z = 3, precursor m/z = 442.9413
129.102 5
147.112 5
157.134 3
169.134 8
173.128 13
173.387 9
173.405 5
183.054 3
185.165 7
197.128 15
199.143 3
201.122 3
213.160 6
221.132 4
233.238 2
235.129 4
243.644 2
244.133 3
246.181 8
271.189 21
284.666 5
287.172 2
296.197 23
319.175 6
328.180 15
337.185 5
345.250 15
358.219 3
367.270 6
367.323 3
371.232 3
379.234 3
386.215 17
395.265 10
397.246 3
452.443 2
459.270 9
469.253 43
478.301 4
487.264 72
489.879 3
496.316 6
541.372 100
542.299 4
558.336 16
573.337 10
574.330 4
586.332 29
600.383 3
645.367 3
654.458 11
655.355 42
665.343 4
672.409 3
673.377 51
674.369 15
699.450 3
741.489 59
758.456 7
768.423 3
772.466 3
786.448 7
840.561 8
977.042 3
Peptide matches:
1. RGTATVSLPVVVK (99%)
Modified residues: none; Formula: C59H107N17O17; Calculated monoisotopic mass: 1325.8031 Da; Error: -0.8 ppm; Explained intensity: 76%; Backbone bonds with an ion: 8 of 12; Source protein: Uncharacterized protein (FEAC_18150, A0A0D8FT46); Location: 534-546; Observed mass: 1325.802 Da; Residues the ladder does not order: R1-A4, P9-V10
What each peak is:
y1-H2O: 129.102
y1: 147.112
PV-CO internal: 169.134
y3++: 173.128
PV internal: 197.128
VV internal: 199.143
TV internal: 201.122
b5-H2O++: 235.129
b5++: 244.133
y2: 246.181
y5++: 271.189
b6-H2O++: 284.666
PVV internal: 296.197
b7-H2O++: 328.180
b7++: 337.185
y3: 345.250
a4: 358.219
b4: 386.215
PVVV internal: 395.265
VSLP internal: 397.246
a5: 459.270
b5-H2O: 469.253
b5: 487.264
y5: 541.372
a6: 558.336
b6: 586.332
y6: 654.458
b7-H2O: 655.355
y7: 741.489
a8: 758.456
b8: 786.448
y8: 840.561

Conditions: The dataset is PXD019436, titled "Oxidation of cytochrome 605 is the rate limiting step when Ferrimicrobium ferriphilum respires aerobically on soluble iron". Origin (species): Ferrimicrobium acidiphilum DSM 19497. Proteins were cut into peptides with trypsin. Recorded with HCD fragmentation (instrument: Orbitrap Fusion).